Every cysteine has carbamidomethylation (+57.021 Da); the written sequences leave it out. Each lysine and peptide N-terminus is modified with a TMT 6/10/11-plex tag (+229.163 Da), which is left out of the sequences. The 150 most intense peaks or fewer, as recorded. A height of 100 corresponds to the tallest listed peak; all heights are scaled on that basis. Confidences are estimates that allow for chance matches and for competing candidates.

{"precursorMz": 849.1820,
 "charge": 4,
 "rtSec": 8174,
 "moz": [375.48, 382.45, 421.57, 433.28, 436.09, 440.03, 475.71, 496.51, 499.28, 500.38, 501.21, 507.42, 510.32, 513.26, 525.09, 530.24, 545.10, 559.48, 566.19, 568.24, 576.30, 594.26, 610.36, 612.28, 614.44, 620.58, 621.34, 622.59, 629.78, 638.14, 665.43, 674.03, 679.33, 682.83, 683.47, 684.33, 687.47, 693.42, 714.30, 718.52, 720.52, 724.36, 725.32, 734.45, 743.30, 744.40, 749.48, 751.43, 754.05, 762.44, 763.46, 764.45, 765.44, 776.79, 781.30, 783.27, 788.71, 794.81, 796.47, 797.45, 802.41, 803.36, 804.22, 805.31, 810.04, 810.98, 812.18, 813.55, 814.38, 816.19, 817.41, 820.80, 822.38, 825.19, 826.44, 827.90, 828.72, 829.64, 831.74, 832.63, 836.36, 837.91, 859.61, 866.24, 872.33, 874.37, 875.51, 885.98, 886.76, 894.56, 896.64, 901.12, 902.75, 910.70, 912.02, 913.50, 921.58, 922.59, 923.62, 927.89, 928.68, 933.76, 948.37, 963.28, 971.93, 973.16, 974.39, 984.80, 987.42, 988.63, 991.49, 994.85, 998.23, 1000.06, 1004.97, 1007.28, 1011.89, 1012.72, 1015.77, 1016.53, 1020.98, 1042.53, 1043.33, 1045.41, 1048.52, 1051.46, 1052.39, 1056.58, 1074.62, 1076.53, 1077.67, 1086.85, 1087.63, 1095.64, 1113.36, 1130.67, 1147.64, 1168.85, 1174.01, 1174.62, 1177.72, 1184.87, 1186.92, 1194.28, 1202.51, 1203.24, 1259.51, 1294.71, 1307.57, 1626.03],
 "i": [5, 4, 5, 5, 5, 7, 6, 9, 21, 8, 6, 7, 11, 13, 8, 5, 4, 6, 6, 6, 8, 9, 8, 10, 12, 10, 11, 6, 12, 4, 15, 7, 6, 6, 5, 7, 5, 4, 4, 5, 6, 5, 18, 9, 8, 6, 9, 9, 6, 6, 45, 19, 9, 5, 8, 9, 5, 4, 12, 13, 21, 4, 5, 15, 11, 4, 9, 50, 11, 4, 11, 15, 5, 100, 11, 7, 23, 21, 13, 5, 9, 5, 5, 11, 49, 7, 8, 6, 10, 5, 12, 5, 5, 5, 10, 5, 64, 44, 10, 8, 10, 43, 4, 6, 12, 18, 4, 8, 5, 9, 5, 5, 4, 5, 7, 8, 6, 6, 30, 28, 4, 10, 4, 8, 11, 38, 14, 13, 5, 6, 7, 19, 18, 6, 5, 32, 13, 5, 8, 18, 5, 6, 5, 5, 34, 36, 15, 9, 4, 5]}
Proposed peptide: SLSPS[Phospho]PLGSSAASTALERPSFLSQTGHGVSR
Match confidence: 50%
Alternatives: SLS[Phospho]PSPLGSSAASTALERPSFLSQTGHGVSR (confidence 35%); S[Phospho]LSPSPLGSSAASTALERPSFLSQTGHGVSR (confidence 10%)
Protein: F-BAR domain only protein 1 (FCHO1, O14526)
Position in protein: 583-613
Species: Homo sapiens
Neutral mass: 3392.699 Da
Peak identities (first sequence):
b3-H2O	499.28
b3-H2O+i	500.38
y6-H2O	594.26
y6	612.28
b4	614.44
b5-H3PO4	683.47
b15-H3PO4²⁺ or b5-H2O	763.46
b5	781.30
y16²⁺	885.98
y17²⁺	921.58
b17²⁺	933.76
y18²⁺	971.93
b7	991.49
y19²⁺	1015.77
b8	1048.52
y20²⁺	1051.46
y21²⁺	1086.85
y23²⁺	1174.01
b22-H3PO4²⁺	1184.87
y24²⁺	1202.51

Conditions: The biological source of the sample is Homo sapiens. Experimental condition: run type: fraction series; strain: Jurkat; material: cells; health: T-cell acute lymphoblastic leukemia cell line; time: 4 hours; tmt channels: vehicle (DMSO) x3, ALV1 1 µM, ALV2 1 µM; fraction: 15. The sample was digested using trypsin. Spectra were recorded on Orbitrap Fusion Lumos using CID fragmentation. Fragment masses are of low resolution, good to about 0.5 m/z.